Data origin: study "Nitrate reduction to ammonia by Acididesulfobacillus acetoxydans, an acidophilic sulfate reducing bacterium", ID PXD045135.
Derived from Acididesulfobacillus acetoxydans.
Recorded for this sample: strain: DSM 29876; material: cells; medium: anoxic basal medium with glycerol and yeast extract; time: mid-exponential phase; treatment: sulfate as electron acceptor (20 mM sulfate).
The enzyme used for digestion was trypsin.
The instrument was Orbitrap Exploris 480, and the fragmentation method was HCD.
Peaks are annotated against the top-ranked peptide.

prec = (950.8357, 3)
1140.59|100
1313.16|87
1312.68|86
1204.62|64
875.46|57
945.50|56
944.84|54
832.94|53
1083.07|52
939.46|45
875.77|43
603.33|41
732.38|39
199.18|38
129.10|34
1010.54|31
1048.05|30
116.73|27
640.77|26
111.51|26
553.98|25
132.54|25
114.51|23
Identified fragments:
y5 603.33
y6 +E 732.38
y19^2 1083.07
y20^2 +D 1140.59
y21^2 +K 1204.62
y23^2 +SE 1312.68
b15^2 832.94
b18^2 +QNL 1010.54
a2 199.18
prec-H2O^3 944.84
Possible identities:
1) LLSEKDATAIRGFFDQNLVEPVTMR [0.90]
Modifications: none; Theoretical neutral mass: 2849.4746 Da; Precursor error: +3.8 ppm; Explained intensity: 53%; Protein match: Glutaredoxin-related protein (DEACI_1336, A0A8S0W7Q1); Position in protein: 4-28; Order not fixed by the main ion series: S3-E4, A7-D15, Q16-L18, P21-R25